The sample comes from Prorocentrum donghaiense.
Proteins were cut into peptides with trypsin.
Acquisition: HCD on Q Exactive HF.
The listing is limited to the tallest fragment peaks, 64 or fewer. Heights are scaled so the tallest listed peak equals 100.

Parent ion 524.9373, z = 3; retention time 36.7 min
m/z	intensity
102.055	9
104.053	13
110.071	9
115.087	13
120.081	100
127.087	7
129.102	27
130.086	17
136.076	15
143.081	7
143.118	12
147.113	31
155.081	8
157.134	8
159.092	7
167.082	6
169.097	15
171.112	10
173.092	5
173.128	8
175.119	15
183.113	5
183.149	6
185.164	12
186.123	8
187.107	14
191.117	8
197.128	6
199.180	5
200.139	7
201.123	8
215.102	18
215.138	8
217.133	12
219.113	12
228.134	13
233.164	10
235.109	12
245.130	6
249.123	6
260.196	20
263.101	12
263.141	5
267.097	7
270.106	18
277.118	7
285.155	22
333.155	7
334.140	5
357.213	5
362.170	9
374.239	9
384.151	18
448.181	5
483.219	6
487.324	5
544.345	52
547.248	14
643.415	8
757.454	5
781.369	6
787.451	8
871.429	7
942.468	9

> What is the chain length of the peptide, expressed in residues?
15 amino acid residues.

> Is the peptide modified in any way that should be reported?
No.

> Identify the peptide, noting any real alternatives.
VDFANPGDNVGLNIK (near certain)

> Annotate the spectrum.
immonium F at 120.081 | y5 at 544.345 | y1 at 147.113 | y1-H2O at 129.102 | int(GLN) at 285.155 | y2 at 260.196 | int(NPGD) at 384.151 | int(PGD) at 270.106 | b2 at 215.102 | y1-NH3 at 130.086 | b5 at 547.248 | a2 at 187.107 | y3 at 374.239 | b3 at 362.170 | y6 at 643.415 | int(FAN) at 333.155 | int(PGDNV) at 483.219 | y7 at 757.454 | int(DFA) at 334.140 | y4 at 487.324 | y3-NH3 at 357.213 | int(DFAN) at 448.181

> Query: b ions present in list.
b2, b3 and b5.

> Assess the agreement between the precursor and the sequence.
Calculated m/z 524.9387 implies an error of -2.7 ppm.

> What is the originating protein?
Tr-type G domain-containing protein (PCOR1329_LOCUS42664, A0ABN9TWG1, Prorocentrum cordatum), residues 803 to 817; it is shared, with other genes numbering 12.